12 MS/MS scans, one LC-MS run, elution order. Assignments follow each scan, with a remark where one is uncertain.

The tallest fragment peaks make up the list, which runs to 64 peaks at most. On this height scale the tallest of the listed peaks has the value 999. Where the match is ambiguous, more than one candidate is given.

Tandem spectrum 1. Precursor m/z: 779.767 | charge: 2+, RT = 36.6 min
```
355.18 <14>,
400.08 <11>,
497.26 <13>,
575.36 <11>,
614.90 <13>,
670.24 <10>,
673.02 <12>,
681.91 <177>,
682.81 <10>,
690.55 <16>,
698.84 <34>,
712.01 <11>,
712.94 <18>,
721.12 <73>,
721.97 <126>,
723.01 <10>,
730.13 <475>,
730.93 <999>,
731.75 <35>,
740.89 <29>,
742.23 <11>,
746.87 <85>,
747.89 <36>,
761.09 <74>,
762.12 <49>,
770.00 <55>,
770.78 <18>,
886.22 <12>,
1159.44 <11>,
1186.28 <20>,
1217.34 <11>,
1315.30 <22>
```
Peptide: M(ox)HDS(ph)HLS(ph)SDEPK
How sure: 85%
Ion assignments: precursor-H3PO4++ at 730.93; b(10) at 1315.30; b(9) at 1186.28; b(7)-H3PO4 at 886.22; b(10)-H3PO4 at 1217.34

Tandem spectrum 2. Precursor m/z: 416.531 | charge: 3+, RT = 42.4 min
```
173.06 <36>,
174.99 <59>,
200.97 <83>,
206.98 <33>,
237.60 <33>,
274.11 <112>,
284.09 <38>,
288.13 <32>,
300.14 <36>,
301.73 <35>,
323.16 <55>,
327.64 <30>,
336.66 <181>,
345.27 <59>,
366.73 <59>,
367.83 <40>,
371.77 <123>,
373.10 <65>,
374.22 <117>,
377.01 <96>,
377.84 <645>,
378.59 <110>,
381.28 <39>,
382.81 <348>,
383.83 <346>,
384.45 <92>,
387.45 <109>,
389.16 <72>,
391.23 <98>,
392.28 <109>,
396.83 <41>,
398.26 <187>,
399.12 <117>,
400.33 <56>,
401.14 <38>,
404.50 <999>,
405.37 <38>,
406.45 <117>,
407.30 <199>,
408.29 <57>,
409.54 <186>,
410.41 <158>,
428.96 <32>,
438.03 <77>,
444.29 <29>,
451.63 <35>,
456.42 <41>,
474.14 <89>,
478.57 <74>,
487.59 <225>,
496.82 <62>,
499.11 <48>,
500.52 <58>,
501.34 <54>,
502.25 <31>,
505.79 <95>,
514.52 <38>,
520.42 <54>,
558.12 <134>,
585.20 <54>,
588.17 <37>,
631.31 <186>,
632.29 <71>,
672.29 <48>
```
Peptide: RSYAS(ph)ETVVR
How sure: 98%
Ion assignments: b(8)++ at 487.59; b(3) at 407.30; y(6)-H3PO4++ at 336.66; y(2) at 274.11; b(6)-H2O++ at 378.59; b(6)++ at 387.45; y(4) at 474.14; y(3) at 373.10; y(1) at 174.99; b(3) iso1 at 408.29; y(6)-H3PO4 at 672.29

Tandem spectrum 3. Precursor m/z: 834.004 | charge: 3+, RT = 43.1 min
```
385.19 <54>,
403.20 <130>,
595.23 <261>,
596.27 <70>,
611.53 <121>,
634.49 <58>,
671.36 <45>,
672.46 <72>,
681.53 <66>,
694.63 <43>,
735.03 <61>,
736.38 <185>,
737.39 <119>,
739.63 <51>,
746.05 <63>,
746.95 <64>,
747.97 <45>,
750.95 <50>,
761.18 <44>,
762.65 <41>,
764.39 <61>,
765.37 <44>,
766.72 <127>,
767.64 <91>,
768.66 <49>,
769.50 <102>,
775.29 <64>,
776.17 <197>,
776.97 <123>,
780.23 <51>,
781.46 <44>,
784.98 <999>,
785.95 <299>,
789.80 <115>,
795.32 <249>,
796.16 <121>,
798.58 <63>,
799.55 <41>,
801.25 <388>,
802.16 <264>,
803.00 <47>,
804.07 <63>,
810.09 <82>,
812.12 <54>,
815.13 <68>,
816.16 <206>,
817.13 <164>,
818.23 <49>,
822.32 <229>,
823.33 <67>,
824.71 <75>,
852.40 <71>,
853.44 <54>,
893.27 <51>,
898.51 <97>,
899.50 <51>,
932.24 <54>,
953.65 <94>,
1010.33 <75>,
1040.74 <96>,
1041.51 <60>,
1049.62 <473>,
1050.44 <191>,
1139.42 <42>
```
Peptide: TSLTPSSQDDSNQEDDGQPSS(ph)PK
How sure: 70%
Other possibilities: TSLTPSSQDDSNQEDDGQPS(ph)SPK - 20%
These differ only in where the modification sits.
Ion assignments for the first candidate: y(19)++ at 1049.62; precursor-H3PO4+++ at 801.25; y(5) at 595.23; b(4) at 403.20; b(18)++ at 953.65; y(9) at 1010.33; y(5) iso1 at 596.27; b(4)-H2O at 385.19; y(7) at 780.23; y(10) at 1139.42

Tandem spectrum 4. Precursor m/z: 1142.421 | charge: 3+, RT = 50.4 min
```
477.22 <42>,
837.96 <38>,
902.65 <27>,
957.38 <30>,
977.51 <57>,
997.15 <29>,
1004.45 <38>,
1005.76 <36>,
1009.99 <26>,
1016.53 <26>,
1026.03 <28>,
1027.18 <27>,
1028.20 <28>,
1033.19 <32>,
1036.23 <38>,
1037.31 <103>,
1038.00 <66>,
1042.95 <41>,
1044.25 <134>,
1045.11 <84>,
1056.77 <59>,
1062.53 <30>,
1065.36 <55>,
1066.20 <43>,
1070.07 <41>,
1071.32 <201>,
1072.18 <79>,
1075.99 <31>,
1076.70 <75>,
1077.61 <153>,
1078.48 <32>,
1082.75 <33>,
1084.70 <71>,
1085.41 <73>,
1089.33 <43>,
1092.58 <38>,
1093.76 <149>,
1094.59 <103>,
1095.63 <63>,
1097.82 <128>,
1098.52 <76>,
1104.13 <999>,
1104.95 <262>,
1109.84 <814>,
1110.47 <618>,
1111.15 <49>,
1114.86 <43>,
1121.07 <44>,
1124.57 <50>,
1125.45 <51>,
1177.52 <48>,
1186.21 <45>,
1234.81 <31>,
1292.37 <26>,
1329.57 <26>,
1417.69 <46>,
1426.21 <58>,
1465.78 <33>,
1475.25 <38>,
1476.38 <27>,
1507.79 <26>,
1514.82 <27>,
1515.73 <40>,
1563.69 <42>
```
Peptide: TPTPLM(ox)ANDS(ph)TETS(ph)EAGEEEEDHEGDSENK
How sure: 25%
Other possibilities: TPTPLM(ox)ANDS(ph)TET(ph)SEAGEEEEDHEGDSENK - 15%; TPTPLM(ox)ANDSTET(ph)S(ph)EAGEEEEDHEGDSENK - 15%; TPTPLM(ox)ANDST(ph)ETS(ph)EAGEEEEDHEGDSENK - 10%
These differ only in where the modification sits.
Ion assignments for the first candidate: precursor-H3PO4+++ at 1109.84; b(26)-H3PO4++ at 1426.21; b(10) at 1124.57; y(27)++ at 1563.69; y(4) at 477.22; b(26)++ at 1475.25; y(15)++ at 837.96; y(21)++ at 1234.81; b(9) at 957.38; y(22)++ at 1292.37

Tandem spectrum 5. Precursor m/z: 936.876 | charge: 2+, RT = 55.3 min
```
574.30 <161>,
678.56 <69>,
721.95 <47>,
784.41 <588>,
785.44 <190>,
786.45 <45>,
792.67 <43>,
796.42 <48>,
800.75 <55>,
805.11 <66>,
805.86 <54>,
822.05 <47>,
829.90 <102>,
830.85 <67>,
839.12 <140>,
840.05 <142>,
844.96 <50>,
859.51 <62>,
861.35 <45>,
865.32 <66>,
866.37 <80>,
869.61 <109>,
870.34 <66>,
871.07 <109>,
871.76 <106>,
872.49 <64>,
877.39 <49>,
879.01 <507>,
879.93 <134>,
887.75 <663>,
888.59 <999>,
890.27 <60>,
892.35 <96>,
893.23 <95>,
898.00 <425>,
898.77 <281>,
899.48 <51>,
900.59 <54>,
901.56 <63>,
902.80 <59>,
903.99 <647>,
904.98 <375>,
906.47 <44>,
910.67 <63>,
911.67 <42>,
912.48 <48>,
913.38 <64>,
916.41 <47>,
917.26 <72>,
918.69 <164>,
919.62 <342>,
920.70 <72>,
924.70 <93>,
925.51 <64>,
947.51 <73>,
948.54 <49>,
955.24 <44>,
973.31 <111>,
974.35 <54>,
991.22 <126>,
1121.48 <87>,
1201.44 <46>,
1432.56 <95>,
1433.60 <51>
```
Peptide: S(ph)SSVGSS(ph)SSYPISSAGPR
How sure: 20%
Other possibilities: S(ph)SSVGS(ph)SSSYPISSAGPR - 10%; SSS(ph)VGSS(ph)SSYPISSAGPR - 10%; S(ph)SSVGSSS(ph)SYPISSAGPR - 5%
These differ only in where the modification sits.
Ion assignments for the first candidate: precursor-H3PO4++ at 887.75; y(8) at 784.41; y(8) iso1 at 785.44; y(6) at 574.30; b(8) at 839.12; b(10)-H3PO4 at 991.22; y(14) at 1432.56; y(11) at 1121.48; y(9) at 947.51; y(9) iso1 at 948.54; b(12)-H3PO4 at 1201.44

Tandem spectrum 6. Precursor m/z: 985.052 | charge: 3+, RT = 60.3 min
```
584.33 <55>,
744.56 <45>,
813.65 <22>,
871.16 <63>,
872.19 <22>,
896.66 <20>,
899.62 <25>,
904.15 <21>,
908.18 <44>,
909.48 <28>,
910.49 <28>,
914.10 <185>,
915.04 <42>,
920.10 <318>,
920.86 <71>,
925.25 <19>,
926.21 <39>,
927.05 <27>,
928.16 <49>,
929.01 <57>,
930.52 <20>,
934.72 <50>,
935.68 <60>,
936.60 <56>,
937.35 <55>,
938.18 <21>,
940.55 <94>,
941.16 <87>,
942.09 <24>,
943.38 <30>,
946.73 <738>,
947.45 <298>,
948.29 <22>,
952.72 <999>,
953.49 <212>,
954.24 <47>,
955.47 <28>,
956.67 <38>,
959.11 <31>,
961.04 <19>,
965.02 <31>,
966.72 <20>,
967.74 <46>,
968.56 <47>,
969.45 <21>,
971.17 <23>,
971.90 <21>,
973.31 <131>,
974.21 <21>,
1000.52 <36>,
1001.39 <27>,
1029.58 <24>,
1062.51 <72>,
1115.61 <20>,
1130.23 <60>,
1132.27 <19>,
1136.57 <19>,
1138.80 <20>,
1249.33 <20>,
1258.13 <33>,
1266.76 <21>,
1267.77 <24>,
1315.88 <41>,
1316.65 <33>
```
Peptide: RS(ph)PQGSSESTSS(ph)DKEDDEATDYVFR
How sure: 20%
Other possibilities: RS(ph)PQGSSESTS(ph)SDKEDDEATDYVFR - 20%; RSPQGS(ph)SESTSS(ph)DKEDDEATDYVFR - 10%; RSPQGS(ph)SESTS(ph)SDKEDDEATDYVFR - 10%
These differ only in where the modification sits.
Ion assignments for the first candidate: precursor-H3PO4+++ at 952.72; b(16)++ at 920.10; y(4) at 584.33; y(8) at 1000.52; b(8) at 909.48; y(8) iso1 at 1001.39

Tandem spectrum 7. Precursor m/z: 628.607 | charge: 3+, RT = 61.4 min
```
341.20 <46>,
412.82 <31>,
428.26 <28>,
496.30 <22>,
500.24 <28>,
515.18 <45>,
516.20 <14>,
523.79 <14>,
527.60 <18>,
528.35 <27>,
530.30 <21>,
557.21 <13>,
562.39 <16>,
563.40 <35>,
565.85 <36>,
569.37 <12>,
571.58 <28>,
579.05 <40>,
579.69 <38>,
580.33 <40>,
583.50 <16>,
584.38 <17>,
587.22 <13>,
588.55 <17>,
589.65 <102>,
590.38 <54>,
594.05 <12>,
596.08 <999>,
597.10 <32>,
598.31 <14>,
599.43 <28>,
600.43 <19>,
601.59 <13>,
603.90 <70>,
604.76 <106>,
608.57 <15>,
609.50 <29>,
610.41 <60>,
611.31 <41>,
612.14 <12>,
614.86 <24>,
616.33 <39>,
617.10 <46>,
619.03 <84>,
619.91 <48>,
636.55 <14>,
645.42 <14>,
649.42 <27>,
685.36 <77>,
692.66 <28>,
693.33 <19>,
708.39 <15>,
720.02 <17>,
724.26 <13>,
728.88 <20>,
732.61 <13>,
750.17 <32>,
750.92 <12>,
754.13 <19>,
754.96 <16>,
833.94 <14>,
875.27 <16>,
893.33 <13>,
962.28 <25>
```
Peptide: S(ph)PSDLSPES(ph)PVLSSPPK
How sure: 50%
Other possibilities: SPSDLS(ph)PES(ph)PVLSSPPK - 20%; SPS(ph)DLSPES(ph)PVLSSPPK - 10%; S(ph)PSDLS(ph)PESPVLSSPPK - 5%
These differ only in where the modification sits.
Ion assignments for the first candidate: precursor-H3PO4+++ at 596.08; b(12)++ at 685.36; y(12)-H3PO4++ at 603.90; y(6)-H2O at 610.41; y(3) at 341.20; y(5) at 515.18; y(8)++ at 412.82; y(11)++ at 609.50; y(4) at 428.26; b(9)-H3PO4 at 962.28; y(9)++ at 496.30; b(10)-H3PO4++ at 530.30; b(13)++ at 728.88; y(5) iso1 at 516.20

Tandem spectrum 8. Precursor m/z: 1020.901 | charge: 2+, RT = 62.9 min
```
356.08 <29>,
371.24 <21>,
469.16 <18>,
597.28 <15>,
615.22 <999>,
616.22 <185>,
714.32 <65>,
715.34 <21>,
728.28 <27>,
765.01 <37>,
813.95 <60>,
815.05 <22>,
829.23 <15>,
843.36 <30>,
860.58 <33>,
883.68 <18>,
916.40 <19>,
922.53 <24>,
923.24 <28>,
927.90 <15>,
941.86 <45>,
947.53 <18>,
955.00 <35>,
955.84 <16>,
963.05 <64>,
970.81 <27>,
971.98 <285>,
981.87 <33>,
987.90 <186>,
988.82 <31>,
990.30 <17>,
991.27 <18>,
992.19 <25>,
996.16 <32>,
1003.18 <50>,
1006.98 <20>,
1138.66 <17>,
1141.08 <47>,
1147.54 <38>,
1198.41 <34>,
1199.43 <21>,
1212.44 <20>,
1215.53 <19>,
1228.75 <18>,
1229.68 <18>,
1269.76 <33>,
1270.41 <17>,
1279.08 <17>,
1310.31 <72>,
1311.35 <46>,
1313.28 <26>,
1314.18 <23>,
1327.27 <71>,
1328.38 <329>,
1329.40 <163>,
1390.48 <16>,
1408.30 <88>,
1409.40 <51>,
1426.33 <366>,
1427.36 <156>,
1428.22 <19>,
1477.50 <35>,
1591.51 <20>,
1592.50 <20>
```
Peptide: SAYQDYDS(ph)DSDVPEELK
How sure: 90%
Other possibilities: SAYQDYDSDS(ph)DVPEELK - 10%
These differ only in where the modification sits.
Ion assignments for the first candidate: y(5) at 615.22; b(12) at 1426.33; b(12)-H3PO4 at 1328.38; precursor-H3PO4++ at 971.98; y(5) iso1 at 616.22; b(12)-H3PO4 iso1 at 1329.40; b(12) iso1 at 1427.36; b(12)-H2O at 1408.30; b(11)-NH3 at 1310.31; b(11) at 1327.27; y(6) at 714.32; b(11)-NH3 iso1 at 1311.35; y(15)++ at 941.86; y(10) at 1198.41; b(7) at 843.36; b(6) at 728.28; y(11) at 1313.28; b(8)-H2O at 992.19; y(11) iso1 at 1314.18; y(6) iso1 at 715.34; y(3)-H2O at 371.24; y(10) iso1 at 1199.43; y(13) at 1591.51; y(13) iso1 at 1592.50; y(11)-H3PO4 at 1215.53

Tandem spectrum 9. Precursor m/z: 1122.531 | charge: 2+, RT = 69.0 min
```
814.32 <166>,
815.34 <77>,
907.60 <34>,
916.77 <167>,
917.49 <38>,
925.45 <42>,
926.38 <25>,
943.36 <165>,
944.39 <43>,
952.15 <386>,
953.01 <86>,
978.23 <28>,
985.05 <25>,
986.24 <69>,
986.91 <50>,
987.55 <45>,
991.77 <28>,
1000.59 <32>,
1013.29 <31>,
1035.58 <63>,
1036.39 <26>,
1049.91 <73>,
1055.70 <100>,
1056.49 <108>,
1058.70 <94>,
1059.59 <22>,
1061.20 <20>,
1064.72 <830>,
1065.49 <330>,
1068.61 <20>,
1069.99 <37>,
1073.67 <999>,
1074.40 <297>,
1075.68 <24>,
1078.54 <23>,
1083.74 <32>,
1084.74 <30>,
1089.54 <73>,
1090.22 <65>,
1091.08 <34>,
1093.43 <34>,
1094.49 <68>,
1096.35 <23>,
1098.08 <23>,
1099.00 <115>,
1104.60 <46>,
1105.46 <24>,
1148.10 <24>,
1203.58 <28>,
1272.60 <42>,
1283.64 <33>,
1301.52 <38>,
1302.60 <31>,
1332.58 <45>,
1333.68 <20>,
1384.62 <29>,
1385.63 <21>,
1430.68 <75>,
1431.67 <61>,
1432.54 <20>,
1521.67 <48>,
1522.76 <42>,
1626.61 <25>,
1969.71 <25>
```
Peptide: SSS(ph)APNVHINTIEPVNIDEK
How sure: 80%
Other possibilities: S(ph)SSAPNVHINTIEPVNIDEK - 15%
These differ only in where the modification sits.
Ion assignments for the first candidate: precursor-H3PO4++ at 1073.67; y(17)++ at 952.15; y(16)++ at 916.77; y(7) at 814.32; y(8) at 943.36; y(9) at 1056.49; y(7) iso1 at 815.34; b(13) at 1430.68; y(18)++ at 1035.58; b(13) iso1 at 1431.67; y(13) at 1521.67; b(13)-H3PO4 at 1332.58; y(8) iso1 at 944.39; y(8)-H2O at 925.45; y(13) iso1 at 1522.76; b(12) at 1301.52; b(19)-H3PO4++ at 1000.59; b(12) iso1 at 1302.60; y(12) at 1384.62; b(12)-H3PO4 at 1203.58; b(15) at 1626.61; y(12) iso1 at 1385.63; b(13)-H3PO4 iso1 at 1333.68

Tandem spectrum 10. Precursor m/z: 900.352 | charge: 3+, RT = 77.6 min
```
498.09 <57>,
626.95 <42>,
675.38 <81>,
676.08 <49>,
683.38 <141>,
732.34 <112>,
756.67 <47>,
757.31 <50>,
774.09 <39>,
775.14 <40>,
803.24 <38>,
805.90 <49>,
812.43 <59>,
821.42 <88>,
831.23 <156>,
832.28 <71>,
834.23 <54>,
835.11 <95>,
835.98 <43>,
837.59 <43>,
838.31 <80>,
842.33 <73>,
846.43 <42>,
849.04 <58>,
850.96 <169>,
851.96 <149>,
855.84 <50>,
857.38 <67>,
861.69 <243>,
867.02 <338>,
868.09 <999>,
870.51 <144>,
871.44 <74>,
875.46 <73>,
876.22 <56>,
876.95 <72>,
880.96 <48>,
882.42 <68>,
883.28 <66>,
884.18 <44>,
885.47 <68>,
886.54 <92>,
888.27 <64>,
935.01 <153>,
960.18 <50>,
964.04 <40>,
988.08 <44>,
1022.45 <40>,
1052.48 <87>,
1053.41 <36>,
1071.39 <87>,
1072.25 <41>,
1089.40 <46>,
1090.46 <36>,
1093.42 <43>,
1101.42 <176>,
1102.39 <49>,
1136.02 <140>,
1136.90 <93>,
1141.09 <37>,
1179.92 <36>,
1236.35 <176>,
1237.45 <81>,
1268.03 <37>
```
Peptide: S(ph)SASHVSDPTADDIFEEGFES(ph)PSK
How sure: 20%
Other possibilities: SS(ph)ASHVSDPTADDIFEEGFES(ph)PSK - 20%; SSAS(ph)HVSDPTADDIFEEGFES(ph)PSK - 20%; SSASHVS(ph)DPTADDIFEEGFES(ph)PSK - 15%
These differ only in where the modification sits.
Ion assignments for the first candidate: precursor-H3PO4+++ at 868.09; y(10) at 1236.35; b(20)++ at 1101.42; b(8) at 850.96; y(7) at 831.23; b(17)++ at 935.01; b(16)++ at 870.51; b(14)-H3PO4++ at 683.38; b(21)-H3PO4++ at 1136.02; b(14)++ at 732.34; b(16)-H3PO4++ at 821.42; b(20)-H3PO4++ at 1052.48; y(9)-H2O at 1071.39; y(11)++ or b(13)++ at 675.38; y(10) iso1 at 1237.45; y(7) iso1 at 832.28; y(4) at 498.09; y(8) at 960.18; b(15)++ at 805.90; b(15)-H3PO4++ at 756.67; y(9) at 1089.40; b(19)-H3PO4++ at 988.08; b(11)-H3PO4 at 1022.45; y(6) at 774.09; y(9) iso1 at 1090.46

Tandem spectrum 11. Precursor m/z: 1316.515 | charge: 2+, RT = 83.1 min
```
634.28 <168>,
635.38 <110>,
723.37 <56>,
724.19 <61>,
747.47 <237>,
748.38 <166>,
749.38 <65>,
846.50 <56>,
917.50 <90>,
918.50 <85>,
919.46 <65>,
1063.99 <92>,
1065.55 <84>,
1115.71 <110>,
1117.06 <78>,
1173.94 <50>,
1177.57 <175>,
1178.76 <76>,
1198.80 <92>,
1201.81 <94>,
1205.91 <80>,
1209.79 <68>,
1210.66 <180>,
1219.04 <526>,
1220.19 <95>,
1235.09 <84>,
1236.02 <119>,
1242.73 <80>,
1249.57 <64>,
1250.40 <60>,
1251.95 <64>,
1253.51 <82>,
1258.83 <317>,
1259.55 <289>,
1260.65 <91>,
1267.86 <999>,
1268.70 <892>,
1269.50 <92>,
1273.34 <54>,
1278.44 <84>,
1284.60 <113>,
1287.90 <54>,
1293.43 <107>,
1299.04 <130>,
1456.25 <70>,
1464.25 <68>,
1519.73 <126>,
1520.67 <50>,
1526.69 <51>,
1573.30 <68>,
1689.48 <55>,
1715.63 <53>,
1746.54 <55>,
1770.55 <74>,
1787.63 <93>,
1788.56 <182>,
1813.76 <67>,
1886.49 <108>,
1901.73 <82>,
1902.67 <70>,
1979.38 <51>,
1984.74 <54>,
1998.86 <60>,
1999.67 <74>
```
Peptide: YVEDTDGS(ph)S(ph)PEDLM(ox)AVLTGAEEK
How sure: 75%
Other possibilities: YVEDT(ph)DGSS(ph)PEDLM(ox)AVLTGAEEK - 10%
These differ only in where the modification sits.
Ion assignments for the first candidate: precursor-H3PO4++ at 1267.86; y(7) at 747.47; y(11) at 1177.57; y(6) at 634.28; b(16)-H3PO4 at 1787.63; y(9) at 917.50; y(22)++ at 1235.09; y(11) iso1 at 1178.76; b(17) iso1 at 1999.67; b(17) at 1998.86; b(6) at 723.37; y(8) at 846.50; b(14) at 1715.63

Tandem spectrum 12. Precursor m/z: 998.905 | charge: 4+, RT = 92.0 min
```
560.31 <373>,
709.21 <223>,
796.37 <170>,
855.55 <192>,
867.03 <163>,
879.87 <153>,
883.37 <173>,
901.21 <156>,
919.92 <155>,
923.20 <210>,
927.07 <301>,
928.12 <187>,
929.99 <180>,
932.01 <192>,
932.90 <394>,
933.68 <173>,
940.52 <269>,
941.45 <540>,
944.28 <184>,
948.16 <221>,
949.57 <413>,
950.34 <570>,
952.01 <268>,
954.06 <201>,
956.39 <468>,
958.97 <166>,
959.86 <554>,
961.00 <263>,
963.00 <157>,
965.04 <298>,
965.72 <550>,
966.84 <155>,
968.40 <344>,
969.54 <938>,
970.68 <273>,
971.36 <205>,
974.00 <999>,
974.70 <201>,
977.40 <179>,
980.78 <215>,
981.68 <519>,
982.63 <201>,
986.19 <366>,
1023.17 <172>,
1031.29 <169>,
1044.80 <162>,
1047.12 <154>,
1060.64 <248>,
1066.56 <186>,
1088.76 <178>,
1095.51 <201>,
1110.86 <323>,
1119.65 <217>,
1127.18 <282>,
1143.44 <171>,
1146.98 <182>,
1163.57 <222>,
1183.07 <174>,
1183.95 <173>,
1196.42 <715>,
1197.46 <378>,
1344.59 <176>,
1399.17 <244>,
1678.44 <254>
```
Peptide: LPQSGS(ph)QSSMIPS(ph)PPEDDEEEDNDEPLLSGFGDVSK
How sure: 15%
Other possibilities: LPQSGSQSS(ph)MIPS(ph)PPEDDEEEDNDEPLLSGFGDVSK - 15%; LPQS(ph)GSQSSMIPS(ph)PPEDDEEEDNDEPLLSGFGDVSK - 15%; LPQSGSQS(ph)SMIPS(ph)PPEDDEEEDNDEPLLSGFGDVSK - 15%
These differ only in where the modification sits.
Ion assignments for the first candidate: b(11) at 1196.42; b(11) iso1 at 1197.46; y(11)++ at 560.31; y(25)++ at 1399.17; y(7) at 709.21; y(11) at 1119.65; precursor-H3PO4++++ at 974.70; b(19)-H3PO4++ at 1023.17; y(8) at 796.37

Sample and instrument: The sample material stems from Mus musculus. Global hippocampal phosphoproteome profiling of the 5XFAD familial Alzheimer's disease mouse model versus wild-type mice across three ages (three, six and nine months) with equal numbers of males and females. These runs belong to the nine-month time point. Experimental condition: material: hippocampus; time: 9 months of age; extract: TiO2-enriched phosphopeptides. Enzymatic digestion was performed using trypsin. Data were collected with CID fragmentation on LTQ Orbitrap Elite. Fragment masses are of low resolution, good to about 0.5 m/z.